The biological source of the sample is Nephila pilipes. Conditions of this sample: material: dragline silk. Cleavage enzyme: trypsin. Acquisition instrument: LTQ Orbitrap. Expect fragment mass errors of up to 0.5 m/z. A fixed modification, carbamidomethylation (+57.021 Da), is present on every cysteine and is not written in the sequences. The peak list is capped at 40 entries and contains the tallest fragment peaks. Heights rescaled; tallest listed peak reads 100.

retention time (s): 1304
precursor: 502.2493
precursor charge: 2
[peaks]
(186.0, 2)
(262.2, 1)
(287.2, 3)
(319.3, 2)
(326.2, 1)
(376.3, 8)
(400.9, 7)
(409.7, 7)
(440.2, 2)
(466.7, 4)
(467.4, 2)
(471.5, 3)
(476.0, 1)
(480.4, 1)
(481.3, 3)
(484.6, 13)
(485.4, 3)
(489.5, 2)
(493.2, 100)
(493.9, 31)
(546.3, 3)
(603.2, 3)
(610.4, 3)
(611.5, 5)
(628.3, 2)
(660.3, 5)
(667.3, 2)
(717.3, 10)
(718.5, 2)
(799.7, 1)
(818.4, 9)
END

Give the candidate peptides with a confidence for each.
ANTGGGGLGGSR
Probability correct: 0.99

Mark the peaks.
{"b3": 287.2, "y3": 319.3, "y4": 376.3, "y10²⁺": 409.7, "y11²⁺": 466.7, "precursor-H2O²⁺": 493.2, "y6": 546.3, "y7": 603.2, "b8-H2O": 610.4, "b8-NH3": 611.5, "b8": 628.3, "y8": 660.3, "y9": 717.3, "y9 iso1": 718.5, "y10": 818.4}

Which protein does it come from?
Uncharacterized protein (NPIL_72661, A0A8X6MMH5), residues 818 to 829.

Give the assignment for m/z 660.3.
You are looking at y8 at m/z 660.3, which corresponds to the last 8 residues (GGGLGGSR), charge 1+.

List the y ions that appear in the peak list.
y3, y4, y6, y7, y8, y9, y10 and y11.

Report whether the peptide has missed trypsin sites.
No site was missed.